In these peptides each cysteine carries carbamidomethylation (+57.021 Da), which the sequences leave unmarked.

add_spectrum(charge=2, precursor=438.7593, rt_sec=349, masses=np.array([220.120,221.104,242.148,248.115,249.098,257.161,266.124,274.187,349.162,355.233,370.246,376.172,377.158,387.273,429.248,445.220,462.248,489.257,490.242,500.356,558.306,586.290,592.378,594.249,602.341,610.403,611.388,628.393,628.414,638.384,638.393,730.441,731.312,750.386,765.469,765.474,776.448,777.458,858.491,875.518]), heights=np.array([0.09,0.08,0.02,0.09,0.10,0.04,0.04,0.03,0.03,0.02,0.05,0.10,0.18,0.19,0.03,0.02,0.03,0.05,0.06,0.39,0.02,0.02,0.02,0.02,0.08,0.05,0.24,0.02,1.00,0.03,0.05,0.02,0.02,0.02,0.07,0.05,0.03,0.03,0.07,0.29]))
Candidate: (-17.03)-QHQIIVR [toss-up, 50%]; alternatively (-17.03)-QHQLIVR [toss-up, 50%]
The sequence fits with Ile and with Leu.
Interpreted peaks (first sequence):
a2 221.104
int. QI 242.148
b2 249.098
y2-NH3 257.161
int. HQ 266.124
y2 274.187
a3 349.162
int. QII 355.233
y3-NH3 370.246
b3 377.158
y3 387.273
a4 462.248
b4 490.242
y4 500.356
y5-NH3 611.388
y5 628.414
y6 765.474

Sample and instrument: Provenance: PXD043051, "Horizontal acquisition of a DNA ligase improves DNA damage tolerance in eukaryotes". Source species: Adineta vaga. The sample: material: whole animal soluble protein extract. Digestion protease: trypsin. The mass spectrometer used for acquisition was timsTOF Pro.